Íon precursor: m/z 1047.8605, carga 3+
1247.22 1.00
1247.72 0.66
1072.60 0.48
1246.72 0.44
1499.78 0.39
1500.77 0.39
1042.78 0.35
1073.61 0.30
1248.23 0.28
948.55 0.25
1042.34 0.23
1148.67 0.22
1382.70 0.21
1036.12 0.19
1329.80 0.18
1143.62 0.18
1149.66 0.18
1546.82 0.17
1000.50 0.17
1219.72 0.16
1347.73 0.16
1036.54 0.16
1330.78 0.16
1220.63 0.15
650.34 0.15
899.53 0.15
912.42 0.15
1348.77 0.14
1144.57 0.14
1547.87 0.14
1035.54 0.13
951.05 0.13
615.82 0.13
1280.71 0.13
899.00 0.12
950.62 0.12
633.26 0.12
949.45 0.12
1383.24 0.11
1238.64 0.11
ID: YEDNKPTGIETVVVSTQHAPEISQEEIK (prob. 0.90)
Mass error: +2.6 ppm
Bond coverage: 7 of 27
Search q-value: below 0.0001
Protein: Methionine adenosyltransferase (Nmar_0085, A9A124)
Residues: 177-204
Species: Nitrosopumilus maritimus
Order taken from the database: Y1-E2, D3-K5, P6-V12, V13-Q17, P20-E21, I22-K28
Peak annotations:
1072.60 → y(9)
1246.72 → y(23)^2+
1073.61 → y(9) M+1
1148.67 → b(21)^2+
1143.62 → y(10)
1347.73 → b(12)
650.34 → b(5)
1348.77 → b(12) M+1
1144.57 → y(10) M+1
1035.54 → b(19)^2+
1280.71 → y(11)
950.62 → y(26)^3+
633.26 → b(5)-17

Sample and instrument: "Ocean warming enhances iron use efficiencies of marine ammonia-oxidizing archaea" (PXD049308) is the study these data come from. The sample material stems from Nitrosopumilus maritimus SCM1. Sample details: strain: SCM1; material: whole cells; medium: trace metal clean medium with 1 mM ammonia. enzyme=trypsin. Acquisition was done on Orbitrap Fusion. MS2 resolution: low (0.5 m/z tolerance).